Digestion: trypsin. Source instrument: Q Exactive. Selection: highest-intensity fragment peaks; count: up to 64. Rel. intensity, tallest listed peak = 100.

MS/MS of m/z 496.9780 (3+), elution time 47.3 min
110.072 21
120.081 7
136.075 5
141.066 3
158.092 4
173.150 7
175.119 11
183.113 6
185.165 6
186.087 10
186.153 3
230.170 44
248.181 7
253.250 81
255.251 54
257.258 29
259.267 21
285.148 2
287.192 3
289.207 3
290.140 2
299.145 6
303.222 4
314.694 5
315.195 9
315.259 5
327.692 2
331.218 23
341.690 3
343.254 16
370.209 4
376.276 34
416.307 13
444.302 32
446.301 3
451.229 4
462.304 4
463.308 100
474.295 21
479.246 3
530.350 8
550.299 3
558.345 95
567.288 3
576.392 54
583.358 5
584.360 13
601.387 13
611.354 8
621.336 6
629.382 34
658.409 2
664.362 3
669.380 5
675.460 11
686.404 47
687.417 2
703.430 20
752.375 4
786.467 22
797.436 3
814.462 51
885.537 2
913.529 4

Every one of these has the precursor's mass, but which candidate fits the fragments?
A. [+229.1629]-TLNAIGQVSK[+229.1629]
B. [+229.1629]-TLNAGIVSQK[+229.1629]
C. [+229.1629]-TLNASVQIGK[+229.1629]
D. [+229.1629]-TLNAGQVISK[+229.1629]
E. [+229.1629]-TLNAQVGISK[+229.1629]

Answer D: [+229.1629]-TLNAGQVISK[+229.1629]. Looking at matched b and y ions, we get 6 for A, 6 for B, 5 for C, 11 for D and 8 for E.

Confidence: near certain, 99%
Ions assigned: 158.092 (internal NA-CO); 186.087 (internal NA); 230.170 (intact tag); 303.222 (a1); 331.218 (b1); 376.276 (y1); 416.307 (a2); 444.302 (b2); 463.308 (y2); 530.350 (a3); 558.345 (b3); 576.392 (y3); 601.387 (a4); 629.382 (b4); 658.409 (a5); 669.380 (b5-NH3); 675.460 (y4); 686.404 (b5); 786.467 (a6); 797.436 (b6-NH3); 814.462 (b6); 885.537 (a7); 913.529 (b7)
Further peaks fit a co-eluting peptide: [+229.1629]-LMHQMAVFER/3 at m/z 497.60, with 175.119 (y1); 451.229 (y3); 474.295 (b2); 550.299 (y4); 611.354 (b3); 621.336 (y5); 752.375 (y6)